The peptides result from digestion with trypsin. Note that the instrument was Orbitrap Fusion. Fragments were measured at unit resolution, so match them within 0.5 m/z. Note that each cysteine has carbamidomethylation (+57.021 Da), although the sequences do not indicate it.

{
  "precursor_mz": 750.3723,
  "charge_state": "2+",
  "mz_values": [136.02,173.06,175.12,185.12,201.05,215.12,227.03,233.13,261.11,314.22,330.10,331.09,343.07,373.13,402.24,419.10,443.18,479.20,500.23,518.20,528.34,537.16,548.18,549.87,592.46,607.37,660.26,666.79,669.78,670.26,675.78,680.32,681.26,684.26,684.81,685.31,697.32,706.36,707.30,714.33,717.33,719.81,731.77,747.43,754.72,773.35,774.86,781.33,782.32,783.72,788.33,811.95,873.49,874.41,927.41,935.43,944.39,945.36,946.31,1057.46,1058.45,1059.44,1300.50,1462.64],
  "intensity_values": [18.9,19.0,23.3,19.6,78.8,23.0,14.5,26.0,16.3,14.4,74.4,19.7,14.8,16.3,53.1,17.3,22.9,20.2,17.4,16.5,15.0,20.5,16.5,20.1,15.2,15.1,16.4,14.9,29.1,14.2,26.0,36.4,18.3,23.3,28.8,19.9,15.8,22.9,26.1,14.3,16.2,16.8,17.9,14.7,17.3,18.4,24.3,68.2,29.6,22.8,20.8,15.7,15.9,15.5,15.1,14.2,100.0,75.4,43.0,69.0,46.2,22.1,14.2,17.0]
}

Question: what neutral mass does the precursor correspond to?
Evaluating 2 × (m/z − 1.00728) gives 1498.730 Da.

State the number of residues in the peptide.
12 residues in total.

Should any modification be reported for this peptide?
No.

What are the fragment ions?
y1 +R (175.12), y3 +NI (402.24), y5 +YD (680.32), y6 +T (781.33), y7 +Y (944.39), y8 +L (1057.46), b2 +AE (201.05), b3 +E (330.10), b4 +L (443.18), y4-NH3 (500.23), y7-NH3 (927.41), a2 (173.06), a5 (528.34), imm(Y) (136.02), y5 M+1 (681.26), y6 M+1 (782.32), y7 M+1 (945.36), y8 M+1 (1058.45)

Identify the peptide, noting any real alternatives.
- AEELLYTYDNIR [0.99]

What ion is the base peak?
The m/z 944.39 peak is y7, meaning the last 7 residues (YTYDNIR), charge 1+.

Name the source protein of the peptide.
ATPase associated with various cellular activities, AAA_5 (Tery_1430, Q115U8), residues 95 to 106.

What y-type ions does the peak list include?
y1, y3, y5, y6, y7 and y8.